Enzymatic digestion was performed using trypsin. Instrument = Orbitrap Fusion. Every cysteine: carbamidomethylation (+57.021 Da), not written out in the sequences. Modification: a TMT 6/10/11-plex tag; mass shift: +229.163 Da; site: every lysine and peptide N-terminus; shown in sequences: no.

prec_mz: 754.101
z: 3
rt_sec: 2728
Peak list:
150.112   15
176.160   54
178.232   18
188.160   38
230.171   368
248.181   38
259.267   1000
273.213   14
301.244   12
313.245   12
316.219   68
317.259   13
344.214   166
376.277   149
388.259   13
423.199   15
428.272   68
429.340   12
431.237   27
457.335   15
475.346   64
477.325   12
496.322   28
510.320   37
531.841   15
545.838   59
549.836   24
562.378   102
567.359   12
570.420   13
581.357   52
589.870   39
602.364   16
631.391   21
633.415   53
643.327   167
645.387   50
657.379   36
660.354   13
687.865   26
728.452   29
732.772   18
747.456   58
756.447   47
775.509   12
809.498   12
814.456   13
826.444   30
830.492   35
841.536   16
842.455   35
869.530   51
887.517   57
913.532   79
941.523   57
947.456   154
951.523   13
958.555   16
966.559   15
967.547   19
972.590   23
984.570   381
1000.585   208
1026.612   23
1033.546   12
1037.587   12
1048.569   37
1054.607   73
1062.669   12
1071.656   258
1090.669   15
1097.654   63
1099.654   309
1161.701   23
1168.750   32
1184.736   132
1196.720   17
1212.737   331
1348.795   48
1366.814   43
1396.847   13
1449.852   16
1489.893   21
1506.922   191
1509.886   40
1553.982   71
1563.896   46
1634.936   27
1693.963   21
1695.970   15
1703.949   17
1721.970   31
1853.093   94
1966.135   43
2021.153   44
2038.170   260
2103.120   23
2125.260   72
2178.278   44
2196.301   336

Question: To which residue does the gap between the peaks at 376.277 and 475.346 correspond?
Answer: The observed gap, 99.069, agrees with the residue mass of valine (V), 99.068.

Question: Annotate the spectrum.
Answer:
whole tag 230.171
a1 316.219
b1 344.214
y1 376.277
y2-H2O 457.335
y2 475.346
y3 562.378
KVL internal 570.420
y4 633.415
b4 643.327
PSDK internal 657.379
precursor-CH4SO^3 732.772
y5 747.456
PSDKV internal 756.447
y11^2 809.498
b11^2 814.456
y6-CH4SO 830.492
PSDKVL internal 869.530
y7-CH4SO 887.517
y7 951.523
a5 972.590
y8-CH4SO 984.570
b5 1000.585
y8 1048.569
a6 1071.656
y9-CH4SO 1097.654
b6 1099.654
a7 1184.736
y10-CH4SO 1196.720
b7 1212.737
b9-H2O 1348.795
b9 1366.814
b10-CH4SO 1449.852
y11-CH4SO 1553.982
b11-CH4SO 1563.896
b12-CH4SO 1634.936
b13-CH4SO 1721.970
y14-CH4SO 1853.093

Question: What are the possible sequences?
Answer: NPSDKVLPGM(ox)NASVK
Estimated confidence: confident

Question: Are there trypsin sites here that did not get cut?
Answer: Yes, 1: after K5.